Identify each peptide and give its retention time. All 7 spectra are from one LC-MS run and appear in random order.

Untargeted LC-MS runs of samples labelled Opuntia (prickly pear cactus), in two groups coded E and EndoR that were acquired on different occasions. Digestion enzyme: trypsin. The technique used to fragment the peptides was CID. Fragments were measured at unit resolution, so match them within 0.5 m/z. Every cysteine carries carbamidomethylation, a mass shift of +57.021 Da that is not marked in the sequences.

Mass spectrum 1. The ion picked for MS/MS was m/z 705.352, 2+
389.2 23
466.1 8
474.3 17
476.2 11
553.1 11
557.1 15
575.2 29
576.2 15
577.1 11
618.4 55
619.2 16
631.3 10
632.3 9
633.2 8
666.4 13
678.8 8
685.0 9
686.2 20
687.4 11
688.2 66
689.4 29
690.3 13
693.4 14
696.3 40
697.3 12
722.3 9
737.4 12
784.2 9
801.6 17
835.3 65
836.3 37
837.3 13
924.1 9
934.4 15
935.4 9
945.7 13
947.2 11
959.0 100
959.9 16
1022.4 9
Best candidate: SSWDVFGEILEK (confidence 99%)
Assignments:
389.2 23 y3
466.1 8 unknown
474.3 17 unknown
476.2 11 b4
553.1 11 unknown
557.1 15 b5-18
575.2 29 b5
576.2 15 b5 M+1
577.1 11 unknown
618.4 55 y10^2+
619.2 16 unknown
631.3 10 y5
632.3 9 unknown
633.2 8 unknown
666.4 13 unknown
678.8 8 unknown
685.0 9 unknown
686.2 20 unknown
687.4 11 unknown
688.2 66 y6
689.4 29 y6 M+1
690.3 13 unknown
693.4 14 unknown
696.3 40 precursor-18^2+
697.3 12 unknown
722.3 9 b6
737.4 12 unknown
784.2 9 unknown
801.6 17 unknown
835.3 65 y7
836.3 37 y7 M+1
837.3 13 unknown
924.1 9 unknown
934.4 15 y8
935.4 9 y8 M+1
945.7 13 unknown
947.2 11 unknown
959.0 100 unknown
959.9 16 unknown
1022.4 9 unknown
tR = 77.4 min

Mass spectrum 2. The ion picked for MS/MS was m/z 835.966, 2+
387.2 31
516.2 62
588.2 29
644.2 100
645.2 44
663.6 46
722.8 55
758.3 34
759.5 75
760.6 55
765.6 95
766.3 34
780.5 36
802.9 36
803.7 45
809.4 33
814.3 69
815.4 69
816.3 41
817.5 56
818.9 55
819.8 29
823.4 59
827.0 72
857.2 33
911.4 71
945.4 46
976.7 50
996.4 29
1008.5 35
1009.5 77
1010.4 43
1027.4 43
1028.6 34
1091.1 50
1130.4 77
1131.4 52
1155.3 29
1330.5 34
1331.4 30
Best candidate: NLLSLGQMGLGAELVR (confidence 99%)
Assignments:
387.2 31 y3
516.2 62 y4
588.2 29 unknown
644.2 100 y6
645.2 44 y6 M+1
663.6 46 unknown
722.8 55 unknown
758.3 34 unknown
759.5 75 unknown
760.6 55 unknown
765.6 95 unknown
766.3 34 unknown
780.5 36 unknown
802.9 36 unknown
803.7 45 unknown
809.4 33 unknown
814.3 69 y8
815.4 69 unknown
816.3 41 unknown
817.5 56 unknown
818.9 55 unknown
819.8 29 unknown
823.4 59 unknown
827.0 72 precursor-18^2+
857.2 33 b8
911.4 71 unknown
945.4 46 y9
976.7 50 unknown
996.4 29 unknown
1008.5 35 unknown
1009.5 77 unknown
1010.4 43 unknown
1027.4 43 b10
1028.6 34 unknown
1091.1 50 unknown
1130.4 77 y11
1131.4 52 y11 M+1
1155.3 29 b12
1330.5 34 y13
1331.4 30 y13 M+1
tR = 76.6 min

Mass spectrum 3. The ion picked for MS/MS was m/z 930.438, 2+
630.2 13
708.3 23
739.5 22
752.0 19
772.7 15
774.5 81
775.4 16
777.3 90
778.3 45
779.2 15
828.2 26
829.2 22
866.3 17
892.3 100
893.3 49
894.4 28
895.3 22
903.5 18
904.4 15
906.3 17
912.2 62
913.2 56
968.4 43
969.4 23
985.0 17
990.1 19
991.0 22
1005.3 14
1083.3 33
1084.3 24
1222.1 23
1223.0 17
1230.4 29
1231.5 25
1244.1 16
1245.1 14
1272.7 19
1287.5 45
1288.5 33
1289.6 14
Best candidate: SDIEQGPQIDPEQFEK (confidence 99%)
Assignments:
630.2 13 b6
708.3 23 y12^2+
739.5 22 unknown
752.0 19 unknown
772.7 15 y13^2+
774.5 81 unknown
775.4 16 unknown
777.3 90 y6
778.3 45 y6 M+1
779.2 15 unknown
828.2 26 unknown
829.2 22 unknown
866.3 17 unknown
892.3 100 y7
893.3 49 y7 M+1
894.4 28 unknown
895.3 22 unknown
903.5 18 unknown
904.4 15 unknown
906.3 17 unknown
912.2 62 unknown
913.2 56 unknown
968.4 43 b9
969.4 23 b9 M+1
985.0 17 unknown
990.1 19 unknown
991.0 22 unknown
1005.3 14 y8
1083.3 33 b10
1084.3 24 b10 M+1
1222.1 23 unknown
1223.0 17 unknown
1230.4 29 y10
1231.5 25 y10 M+1
1244.1 16 unknown
1245.1 14 unknown
1272.7 19 unknown
1287.5 45 y11
1288.5 33 y11 M+1
1289.6 14 unknown
tR = 50.6 min

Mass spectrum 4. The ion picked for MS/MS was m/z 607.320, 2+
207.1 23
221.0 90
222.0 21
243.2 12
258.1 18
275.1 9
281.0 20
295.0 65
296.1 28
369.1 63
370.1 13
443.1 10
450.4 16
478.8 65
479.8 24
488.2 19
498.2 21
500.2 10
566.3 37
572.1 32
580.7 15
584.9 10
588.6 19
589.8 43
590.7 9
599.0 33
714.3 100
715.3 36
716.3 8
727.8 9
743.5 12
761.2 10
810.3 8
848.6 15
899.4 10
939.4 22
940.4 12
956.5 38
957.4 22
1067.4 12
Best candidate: AWGGKPENVQK (confidence 99%)
Assignments:
207.1 23 unknown
221.0 90 unknown
222.0 21 unknown
243.2 12 unknown
258.1 18 b2
275.1 9 y2
281.0 20 unknown
295.0 65 unknown
296.1 28 unknown
369.1 63 unknown
370.1 13 unknown
443.1 10 unknown
450.4 16 y8^2+
478.8 65 y9^2+
479.8 24 unknown
488.2 19 y4
498.2 21 unknown
500.2 10 b5
566.3 37 unknown
572.1 32 y10^2+
580.7 15 unknown
584.9 10 unknown
588.6 19 unknown
589.8 43 unknown
590.7 9 unknown
599.0 33 unknown
714.3 100 y6
715.3 36 y6 M+1
716.3 8 unknown
727.8 9 unknown
743.5 12 unknown
761.2 10 unknown
810.3 8 unknown
848.6 15 unknown
899.4 10 y8
939.4 22 b9
940.4 12 b9 M+1
956.5 38 y9
957.4 22 y9 M+1
1067.4 12 b10
tR = 19.1 min

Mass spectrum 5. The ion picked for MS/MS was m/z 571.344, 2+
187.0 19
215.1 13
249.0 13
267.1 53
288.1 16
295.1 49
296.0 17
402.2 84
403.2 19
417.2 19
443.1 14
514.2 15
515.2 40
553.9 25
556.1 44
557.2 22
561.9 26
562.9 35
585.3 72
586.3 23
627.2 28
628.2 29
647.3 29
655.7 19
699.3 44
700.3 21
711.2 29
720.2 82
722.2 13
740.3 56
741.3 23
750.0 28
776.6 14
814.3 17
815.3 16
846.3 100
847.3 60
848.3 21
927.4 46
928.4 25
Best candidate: TLLDALIPASK (confidence 99%)
Assignments:
187.0 19 a2
215.1 13 b2
249.0 13 unknown
267.1 53 unknown
288.1 16 y3-17
295.1 49 unknown
296.0 17 unknown
402.2 84 y4
403.2 19 y4 M+1
417.2 19 unknown
443.1 14 b4
514.2 15 b5
515.2 40 y5
553.9 25 unknown
556.1 44 unknown
557.2 22 unknown
561.9 26 unknown
562.9 35 unknown
585.3 72 unknown
586.3 23 unknown
627.2 28 b6
628.2 29 y6
647.3 29 unknown
655.7 19 unknown
699.3 44 y7
700.3 21 y7 M+1
711.2 29 unknown
720.2 82 unknown
722.2 13 unknown
740.3 56 b7
741.3 23 b7 M+1
750.0 28 unknown
776.6 14 unknown
814.3 17 y8
815.3 16 unknown
846.3 100 unknown
847.3 60 unknown
848.3 21 unknown
927.4 46 y9
928.4 25 y9 M+1
tR = 66.3 min

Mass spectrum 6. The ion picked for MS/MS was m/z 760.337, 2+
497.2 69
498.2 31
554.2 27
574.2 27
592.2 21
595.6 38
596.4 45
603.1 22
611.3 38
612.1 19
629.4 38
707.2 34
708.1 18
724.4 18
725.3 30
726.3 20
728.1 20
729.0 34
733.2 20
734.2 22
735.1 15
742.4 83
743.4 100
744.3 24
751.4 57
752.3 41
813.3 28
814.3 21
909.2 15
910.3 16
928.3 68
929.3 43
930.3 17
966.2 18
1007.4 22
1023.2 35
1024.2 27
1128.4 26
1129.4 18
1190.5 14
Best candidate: DFESLDSDGGPGPAR (confidence 99%)
Assignments:
497.2 69 y5
498.2 31 y5 M+1
554.2 27 y6
574.2 27 b5-18
592.2 21 b5
595.6 38 unknown
596.4 45 unknown
603.1 22 unknown
611.3 38 y7
612.1 19 y7 M+1
629.4 38 y13^2+
707.2 34 b6
708.1 18 b6 M+1
724.4 18 unknown
725.3 30 unknown
726.3 20 y8
728.1 20 unknown
729.0 34 unknown
733.2 20 unknown
734.2 22 unknown
735.1 15 unknown
742.4 83 unknown
743.4 100 unknown
744.3 24 unknown
751.4 57 precursor-18^2+
752.3 41 unknown
813.3 28 y9
814.3 21 unknown
909.2 15 b8
910.3 16 y10-18
928.3 68 y10
929.3 43 y10 M+1
930.3 17 unknown
966.2 18 b9
1007.4 22 unknown
1023.2 35 b10
1024.2 27 b10 M+1
1128.4 26 y12
1129.4 18 y12 M+1
1190.5 14 unknown
tR = 41.5 min

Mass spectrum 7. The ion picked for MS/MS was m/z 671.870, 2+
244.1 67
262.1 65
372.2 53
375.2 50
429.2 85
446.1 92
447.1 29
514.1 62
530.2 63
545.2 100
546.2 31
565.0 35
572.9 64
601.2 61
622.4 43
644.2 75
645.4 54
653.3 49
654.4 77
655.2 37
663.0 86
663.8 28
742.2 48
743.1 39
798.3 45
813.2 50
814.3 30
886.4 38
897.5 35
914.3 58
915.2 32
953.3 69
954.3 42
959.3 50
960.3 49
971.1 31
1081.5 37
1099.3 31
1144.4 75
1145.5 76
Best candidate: VVGQDEAVVAISR (confidence 99%)
Assignments:
244.1 67 unknown
262.1 65 y2
372.2 53 unknown
375.2 50 y3
429.2 85 unknown
446.1 92 y4
447.1 29 y4 M+1
514.1 62 unknown
530.2 63 unknown
545.2 100 y5
546.2 31 y5 M+1
565.0 35 unknown
572.9 64 y11^2+
601.2 61 unknown
622.4 43 y12^2+
644.2 75 y6
645.4 54 unknown
653.3 49 unknown
654.4 77 unknown
655.2 37 unknown
663.0 86 precursor-18^2+
663.8 28 unknown
742.2 48 unknown
743.1 39 unknown
798.3 45 b8
813.2 50 unknown
814.3 30 unknown
886.4 38 unknown
897.5 35 unknown
914.3 58 unknown
915.2 32 unknown
953.3 69 unknown
954.3 42 unknown
959.3 50 y9
960.3 49 unknown
971.1 31 unknown
1081.5 37 b11
1099.3 31 unknown
1144.4 75 y11
1145.5 76 unknown
tR = 39.3 min